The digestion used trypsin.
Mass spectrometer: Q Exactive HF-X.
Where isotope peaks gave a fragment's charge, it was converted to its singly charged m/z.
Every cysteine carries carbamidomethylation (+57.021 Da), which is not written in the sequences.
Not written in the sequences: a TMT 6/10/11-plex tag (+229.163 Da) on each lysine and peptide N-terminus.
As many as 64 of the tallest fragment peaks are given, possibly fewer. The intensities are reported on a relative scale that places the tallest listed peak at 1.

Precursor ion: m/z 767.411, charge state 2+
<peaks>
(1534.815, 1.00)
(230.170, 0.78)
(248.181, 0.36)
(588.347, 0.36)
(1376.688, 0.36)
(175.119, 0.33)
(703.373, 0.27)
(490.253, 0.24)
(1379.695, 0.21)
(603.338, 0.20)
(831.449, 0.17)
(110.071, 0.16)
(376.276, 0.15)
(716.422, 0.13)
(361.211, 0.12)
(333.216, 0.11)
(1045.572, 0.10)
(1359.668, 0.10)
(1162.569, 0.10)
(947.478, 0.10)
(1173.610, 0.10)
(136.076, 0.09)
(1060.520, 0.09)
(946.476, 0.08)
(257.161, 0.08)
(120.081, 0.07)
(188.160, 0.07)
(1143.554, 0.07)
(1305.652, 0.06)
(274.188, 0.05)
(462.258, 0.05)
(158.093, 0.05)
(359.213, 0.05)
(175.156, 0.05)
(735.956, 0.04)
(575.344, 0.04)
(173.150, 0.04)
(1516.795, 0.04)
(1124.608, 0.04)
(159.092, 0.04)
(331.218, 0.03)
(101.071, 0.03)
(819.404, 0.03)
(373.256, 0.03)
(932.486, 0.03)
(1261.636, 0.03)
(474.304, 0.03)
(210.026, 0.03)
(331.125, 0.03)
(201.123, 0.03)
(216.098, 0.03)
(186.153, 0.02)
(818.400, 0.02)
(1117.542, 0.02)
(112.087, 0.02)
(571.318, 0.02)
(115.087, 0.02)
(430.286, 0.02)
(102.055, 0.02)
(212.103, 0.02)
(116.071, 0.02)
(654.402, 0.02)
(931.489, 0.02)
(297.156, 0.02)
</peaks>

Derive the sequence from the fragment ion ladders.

The neutral mass of the precursor (m/z 767.411, 2+) is 1532.807 Da.

The y series goes from the C-terminus, and its starting value is water plus a proton (19.018):
y1 175.119: +156.101 = R
y2 274.188: +99.069 = V
y3 373.256: +99.068 = V
y4 474.304: +101.048 = T
y5 588.347: +114.043 = N
y6 703.373: +115.026 = D
y7 818.400: +115.027 = D
y8 931.489: +113.089 = L/I
y10 1173.610: +242.121 = a gap that could be E + L/I, or N + Q
How far from the last y ion to MH+? 360.20 = M with the terminal +229.16

Reading the b ions from the N-terminus, with a proton (1.007) as the start:
b1 361.211: +360.204 = M with the terminal +229.16
b2 490.253: +129.042 = E
b3 603.338: +113.085 = L/I
b4 716.422: +113.084 = L/I
b5 831.449: +115.027 = D
b6 946.476: +115.027 = D
b7 1060.520: +114.044 = N

The spectrum is assigned to MELIDDNTVVR, calculated mass 1532.807 Da. The ladders do not distinguish L from I.

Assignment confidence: 99%
Ion assignments:
* 230.17 = tag ion
* 588.35 = y5
* 175.12 = y1
* 703.37 = y6
* 490.25 = b2
* 603.34 = b3
* 831.45 = b5
* 716.42 = b4
* 361.21 = b1
* 333.22 = a1
* 1173.61 = y10
* 1060.52 = b7
* 946.48 = b6
* 257.16 = y2-NH3
* 1143.55 = b8-H2O
* 274.19 = y2
* 462.26 = a2
* 158.09 = y1-NH3
* 575.34 = a3
* 373.26 = y3
* 474.30 = y4
* 331.13 = internal DNT
* 818.40 = y7
* 112.09 = immonium R-NH3
* 571.32 = y5-NH3
* 102.06 = immonium E
* 931.49 = y8